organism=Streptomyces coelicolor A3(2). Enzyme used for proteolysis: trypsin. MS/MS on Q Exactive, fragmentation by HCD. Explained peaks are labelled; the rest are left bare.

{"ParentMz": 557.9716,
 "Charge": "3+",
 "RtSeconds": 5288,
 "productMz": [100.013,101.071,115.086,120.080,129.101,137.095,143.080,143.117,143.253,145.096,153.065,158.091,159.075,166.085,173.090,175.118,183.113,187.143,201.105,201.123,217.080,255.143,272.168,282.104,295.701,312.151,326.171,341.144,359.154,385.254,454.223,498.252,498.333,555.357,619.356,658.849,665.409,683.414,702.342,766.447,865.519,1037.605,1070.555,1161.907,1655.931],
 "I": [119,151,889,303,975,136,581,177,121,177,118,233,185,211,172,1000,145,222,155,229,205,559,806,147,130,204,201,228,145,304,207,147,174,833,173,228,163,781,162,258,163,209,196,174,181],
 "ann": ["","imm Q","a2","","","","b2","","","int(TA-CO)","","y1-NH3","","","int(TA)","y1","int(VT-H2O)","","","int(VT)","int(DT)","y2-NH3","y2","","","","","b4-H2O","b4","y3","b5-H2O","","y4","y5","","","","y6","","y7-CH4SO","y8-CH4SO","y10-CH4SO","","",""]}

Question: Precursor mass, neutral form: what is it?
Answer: Multiplying (m/z − 1.00728) by 3 gives a neutral mass of 1670.893 Da.

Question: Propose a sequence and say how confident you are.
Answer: AADTLVTAVM[+15.9949]QGLLPR, very high, 99%

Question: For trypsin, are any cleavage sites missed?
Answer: Zero missed sites.

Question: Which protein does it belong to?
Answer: Uncharacterized RNA methyltransferase SCO5901 (SCO5901, O54099), residues 292 to 307.

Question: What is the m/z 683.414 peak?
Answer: m/z 683.414: y6, the last 6 residues (QGLLPR), charge 1+.